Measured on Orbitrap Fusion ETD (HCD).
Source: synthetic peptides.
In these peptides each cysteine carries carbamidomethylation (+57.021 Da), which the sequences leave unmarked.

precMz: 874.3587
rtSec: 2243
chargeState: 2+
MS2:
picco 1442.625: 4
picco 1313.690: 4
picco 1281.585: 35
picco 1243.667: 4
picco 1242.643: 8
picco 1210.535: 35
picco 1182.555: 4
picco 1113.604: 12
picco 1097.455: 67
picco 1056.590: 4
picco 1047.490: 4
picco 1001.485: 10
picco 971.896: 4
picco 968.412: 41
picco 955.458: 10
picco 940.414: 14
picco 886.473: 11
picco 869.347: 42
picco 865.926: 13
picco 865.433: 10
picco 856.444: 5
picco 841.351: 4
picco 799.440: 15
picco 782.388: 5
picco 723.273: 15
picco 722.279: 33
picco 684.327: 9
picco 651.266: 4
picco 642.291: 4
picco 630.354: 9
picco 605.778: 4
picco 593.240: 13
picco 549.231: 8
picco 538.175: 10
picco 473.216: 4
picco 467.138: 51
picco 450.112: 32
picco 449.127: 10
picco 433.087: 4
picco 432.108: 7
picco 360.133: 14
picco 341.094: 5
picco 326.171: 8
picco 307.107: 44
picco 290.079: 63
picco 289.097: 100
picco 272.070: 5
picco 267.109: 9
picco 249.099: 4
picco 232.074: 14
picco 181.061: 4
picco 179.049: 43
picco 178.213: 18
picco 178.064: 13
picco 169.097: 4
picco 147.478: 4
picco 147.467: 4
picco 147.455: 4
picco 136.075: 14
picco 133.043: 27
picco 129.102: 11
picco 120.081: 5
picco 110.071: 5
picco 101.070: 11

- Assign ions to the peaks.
  289.097 y2-H2O | 1097.455 b8 | 290.079 y2-NH3 | 467.138 y3 | 307.107 y2 | 179.049 y1 | 869.347 b6 | 968.412 b7 | 1210.535 b9 | 1281.585 b10 | 722.279 b5 | 450.112 y3-NH3 | 133.043 imm. C(cam) | 723.273 b5 isotope | 940.414 a7 | 360.133 int(ACQ) | 232.074 int(AC) | 136.075 imm. Y | 593.240 b4 | 101.070 imm. Q | 538.175 y4 | 449.127 y3-H2O | 267.109 int(EH) | 549.231 b8^2 | 110.071 imm. H | 120.081 imm. F | 651.266 y5 | 605.778 b9^2 | 249.099 int(EH-H2O) | 1182.555 a9 | 841.351 a6 | 473.216 int(LACQ)

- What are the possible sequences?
  YYEHEFVELACQC (almost certain)

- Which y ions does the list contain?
  y1, y2, y3, y4 and y5.

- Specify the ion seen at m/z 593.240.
  The peak at m/z 593.240 is b4: the first 4 residues (YYEH), charge 1+.

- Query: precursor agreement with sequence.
  Using the theoretical m/z of 874.3582, one obtains an error of +0.6 ppm.